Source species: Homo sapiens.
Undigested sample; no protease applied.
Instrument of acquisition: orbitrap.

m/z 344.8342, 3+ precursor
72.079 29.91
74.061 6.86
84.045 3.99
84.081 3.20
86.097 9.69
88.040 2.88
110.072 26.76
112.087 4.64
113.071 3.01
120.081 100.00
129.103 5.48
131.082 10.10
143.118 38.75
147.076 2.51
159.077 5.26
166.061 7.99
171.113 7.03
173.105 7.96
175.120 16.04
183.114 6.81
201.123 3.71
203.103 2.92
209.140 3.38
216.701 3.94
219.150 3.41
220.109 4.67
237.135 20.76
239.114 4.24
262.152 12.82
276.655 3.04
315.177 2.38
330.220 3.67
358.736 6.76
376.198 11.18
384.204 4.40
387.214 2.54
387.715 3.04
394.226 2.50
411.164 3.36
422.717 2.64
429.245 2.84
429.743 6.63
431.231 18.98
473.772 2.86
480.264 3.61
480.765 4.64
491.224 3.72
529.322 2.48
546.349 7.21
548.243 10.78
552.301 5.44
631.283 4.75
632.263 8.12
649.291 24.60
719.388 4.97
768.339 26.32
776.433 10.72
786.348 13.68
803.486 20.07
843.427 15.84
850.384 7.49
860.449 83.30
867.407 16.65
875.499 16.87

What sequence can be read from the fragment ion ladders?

The precursor sits at m/z 344.8342 with charge 3+, so the neutral mass is 1031.481 Da.

y ladder, starting at 19.018 for water plus a proton, read from the C-terminus:
y1 175.120: +156.102 = R
y2 262.152: +87.032 = S
y3 376.198: +114.046 = N
y4 491.224: +115.026 = D
y5 548.243: +57.019 = G
y6 649.291: +101.048 = T
y7 786.348: +137.057 = H
The gap from the last y ion to the whole peptide (MH+) is 246.14, which corresponds to a gap consistent with F + V

Partial sequence: {246.14}HTGDNSR.

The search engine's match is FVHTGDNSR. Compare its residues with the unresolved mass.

Gap 246.14 -> FV (246.137)
The whole peptide comes to 1031.478 Da, against 1031.481 measured.

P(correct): 0.99
Fragment annotation:
72.079 → immonium V
74.061 → immonium T
88.040 → immonium D
110.072 → immonium H
112.087 → immonium R-NH3
120.081 → immonium F
131.082 → int TG-CO
159.077 → int TG
175.120 → y1+
209.140 → int VH-CO
219.150 → a2+
237.135 → int VH
239.114 → int HT
262.152 → y2+
376.198 → y3+
384.204 → b3+
411.164 → int HTGD
491.224 → y4+
548.243 → y5+
631.283 → y6-H2O+
632.263 → y6-NH3+
649.291 → y6+
768.339 → y7-H2O+
786.348 → y7+
867.407 → y8-H2O+